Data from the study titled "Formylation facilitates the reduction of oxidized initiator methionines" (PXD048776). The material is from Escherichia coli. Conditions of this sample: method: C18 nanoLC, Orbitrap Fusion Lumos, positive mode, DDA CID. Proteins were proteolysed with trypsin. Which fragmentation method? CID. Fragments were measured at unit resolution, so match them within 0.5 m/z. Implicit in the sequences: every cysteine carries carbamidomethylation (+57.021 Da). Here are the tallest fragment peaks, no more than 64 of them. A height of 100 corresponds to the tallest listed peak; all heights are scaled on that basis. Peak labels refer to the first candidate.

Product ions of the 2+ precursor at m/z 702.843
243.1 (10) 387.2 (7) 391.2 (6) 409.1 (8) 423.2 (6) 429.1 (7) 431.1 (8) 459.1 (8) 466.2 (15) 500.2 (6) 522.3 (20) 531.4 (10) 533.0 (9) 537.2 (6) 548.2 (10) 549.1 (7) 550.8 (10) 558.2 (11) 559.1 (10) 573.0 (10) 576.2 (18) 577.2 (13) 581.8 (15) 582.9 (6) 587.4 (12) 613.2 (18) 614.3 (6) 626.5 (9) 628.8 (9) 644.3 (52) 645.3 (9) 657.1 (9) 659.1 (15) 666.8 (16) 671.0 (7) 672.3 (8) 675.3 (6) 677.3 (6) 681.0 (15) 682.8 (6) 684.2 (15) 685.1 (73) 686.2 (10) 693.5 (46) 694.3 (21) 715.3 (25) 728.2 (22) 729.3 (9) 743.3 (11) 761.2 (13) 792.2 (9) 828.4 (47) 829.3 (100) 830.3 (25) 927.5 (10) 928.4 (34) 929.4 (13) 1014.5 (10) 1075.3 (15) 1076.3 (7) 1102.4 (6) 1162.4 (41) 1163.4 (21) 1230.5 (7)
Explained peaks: y3 at 466.2, y4 at 613.2, y5 at 728.2, y6 at 829.3, y7 at 928.4, y8 at 1075.3, y9 at 1162.4, y9++ at 581.8, b2 at 243.1, b5 at 576.2, b6 at 677.3, b7 at 792.2, b9 at 1102.4, b10 at 1230.5, b4-H2O at 459.1, b5-H2O at 558.2, a5 at 548.2, p-H2O++ at 693.5, y4 13C at 614.3, y5 13C at 729.3, y6 13C at 830.3, y7 13C at 929.4, y8 13C at 1076.3, y9 13C at 1163.4
Best match: LESFVTDFYQR (confidence 99%)
Modified residues: none
Bonds covered: 9 of 10
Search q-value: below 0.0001
Species: Escherichia coli